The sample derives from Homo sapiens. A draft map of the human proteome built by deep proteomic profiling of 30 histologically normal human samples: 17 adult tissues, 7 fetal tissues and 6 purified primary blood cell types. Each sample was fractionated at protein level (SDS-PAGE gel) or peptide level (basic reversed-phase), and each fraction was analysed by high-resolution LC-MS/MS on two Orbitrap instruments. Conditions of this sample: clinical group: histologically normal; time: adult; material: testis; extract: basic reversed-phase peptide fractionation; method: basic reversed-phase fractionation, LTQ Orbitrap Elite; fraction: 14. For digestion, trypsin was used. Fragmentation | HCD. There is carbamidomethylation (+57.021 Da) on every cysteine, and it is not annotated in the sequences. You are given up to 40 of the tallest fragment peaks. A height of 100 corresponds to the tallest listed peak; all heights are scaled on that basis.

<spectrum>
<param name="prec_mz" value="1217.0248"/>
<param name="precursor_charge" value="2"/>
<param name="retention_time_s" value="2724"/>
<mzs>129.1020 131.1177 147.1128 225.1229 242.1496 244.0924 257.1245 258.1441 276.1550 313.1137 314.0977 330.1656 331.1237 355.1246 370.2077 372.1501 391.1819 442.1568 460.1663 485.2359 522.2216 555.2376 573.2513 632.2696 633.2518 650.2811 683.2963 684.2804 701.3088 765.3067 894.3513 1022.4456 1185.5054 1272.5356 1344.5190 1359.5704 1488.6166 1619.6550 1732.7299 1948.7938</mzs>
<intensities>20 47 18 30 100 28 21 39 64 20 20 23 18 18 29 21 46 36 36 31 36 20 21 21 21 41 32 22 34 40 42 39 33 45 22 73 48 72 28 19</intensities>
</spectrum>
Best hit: LQQDSEIMESSYKEDQMDEK - 0.99
Modifications: none; Elemental formula: C99H157N25O42S2; Calculated monoisotopic mass: 2432.0359 Da; Precursor mass error: -0.4 ppm; Explained intensity: 87%; Bonds covered: 17 of 19; Observed mass: 2432.035 Da; Order not shown by the fragments: L1-Q2, S5-E6
Peak labels: y1-H2O+ 129.1020 | y1+ 147.1128 | b2-NH3+ 225.1229 | b2+ 242.1496 | internal QD 244.0924 | internal QQ 257.1245 | y2-H2O+ 258.1441 | y2+ 276.1550 | internal QDS-H2O 313.1137 | internal SEI 330.1656 | internal QDS 331.1237 | b3+ 370.2077 | internal QQD 372.1501 | y3+ 391.1819 | internal QDSE 460.1663 | b4+ 485.2359 | y4+ 522.2216 | b5-NH3+ 555.2376 | y5-H2O+ 632.2696 | y5-NH3+ 633.2518 | y5+ 650.2811 | b6-H2O+ 683.2963 | b6-NH3+ 684.2804 | b6+ 701.3088 | y6+ 765.3067 | y7+ 894.3513 | y8+ 1022.4456 | y9+ 1185.5054 | y10+ 1272.5356 | y11+ 1359.5704 | y12+ 1488.6166 | y13+ 1619.6550 | y14+ 1732.7299